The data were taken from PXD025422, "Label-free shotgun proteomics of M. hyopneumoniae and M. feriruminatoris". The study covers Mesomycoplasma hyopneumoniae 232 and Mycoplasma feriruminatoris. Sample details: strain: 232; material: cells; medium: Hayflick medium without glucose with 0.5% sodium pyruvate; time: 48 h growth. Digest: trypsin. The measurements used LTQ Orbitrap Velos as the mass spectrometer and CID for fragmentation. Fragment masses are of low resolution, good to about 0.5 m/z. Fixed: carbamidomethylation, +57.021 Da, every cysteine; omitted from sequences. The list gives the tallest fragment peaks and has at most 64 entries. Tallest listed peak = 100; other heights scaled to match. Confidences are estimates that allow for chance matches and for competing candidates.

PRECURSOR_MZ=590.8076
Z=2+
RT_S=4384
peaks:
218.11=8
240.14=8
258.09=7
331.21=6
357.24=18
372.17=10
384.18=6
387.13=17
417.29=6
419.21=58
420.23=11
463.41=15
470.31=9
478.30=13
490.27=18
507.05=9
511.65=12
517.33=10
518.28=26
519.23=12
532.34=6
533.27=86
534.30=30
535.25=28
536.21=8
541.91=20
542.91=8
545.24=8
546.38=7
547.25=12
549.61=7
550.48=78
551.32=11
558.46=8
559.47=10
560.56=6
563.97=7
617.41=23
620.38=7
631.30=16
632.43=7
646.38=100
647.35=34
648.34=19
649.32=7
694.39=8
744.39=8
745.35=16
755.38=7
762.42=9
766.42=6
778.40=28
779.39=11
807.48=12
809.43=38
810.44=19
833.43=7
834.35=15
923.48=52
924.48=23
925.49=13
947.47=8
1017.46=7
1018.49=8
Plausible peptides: {"TGVNYINPFR": 0.99}
Error: -2.5 ppm
Fragment annotation: y3+ (419.21), y4+ (533.27), y5+ (646.38), y6+ (809.43), y7+ (923.48), b3+ (258.09), b4+ (372.17), b7+ (762.42), b3-H2O+ (240.14), b5-H2O+ (517.33), b5-NH3+ (518.28), b6-NH3+ (631.30), b7-H2O+ (744.39), b7-NH3+ (745.35), a6+ (620.38), y3+ isotope (420.23), y4+ isotope (534.30), b6-NH3+ isotope (632.43), y5+ isotope (647.35), y6+ isotope (810.44), y7+ isotope (924.48)